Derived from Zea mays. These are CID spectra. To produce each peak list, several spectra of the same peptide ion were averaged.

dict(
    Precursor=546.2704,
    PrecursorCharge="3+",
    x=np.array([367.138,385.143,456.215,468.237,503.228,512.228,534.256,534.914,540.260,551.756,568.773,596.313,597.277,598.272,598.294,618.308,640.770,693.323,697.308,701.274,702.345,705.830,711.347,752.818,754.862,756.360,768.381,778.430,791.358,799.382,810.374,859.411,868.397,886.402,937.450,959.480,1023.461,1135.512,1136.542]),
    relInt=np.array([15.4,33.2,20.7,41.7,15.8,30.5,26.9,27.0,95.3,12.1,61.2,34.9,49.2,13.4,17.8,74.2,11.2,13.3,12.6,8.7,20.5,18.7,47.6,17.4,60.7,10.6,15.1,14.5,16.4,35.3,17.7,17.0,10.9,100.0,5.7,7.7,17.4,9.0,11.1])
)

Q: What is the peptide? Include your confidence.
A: QSWVLHSTTEYASK
Posterior probability: 0.99

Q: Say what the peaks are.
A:
ion	m/z
y8	886.402
precursor-H2O³⁺	540.260
y11²⁺	618.308
y10²⁺	568.773
y13²⁺	754.862
y5	597.277
y12²⁺	711.347
y4	468.237
b5-H2O	596.313
b3-NH3	385.143
y9²⁺	512.228
y9	1023.461
y9-H2O²⁺	503.228
y5 isotope	598.272
b12-H2O²⁺	693.323
y10	1136.542
y8-H2O	868.397

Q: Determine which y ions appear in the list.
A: y4, y5, y8, y9, y10, y11, y12 and y13.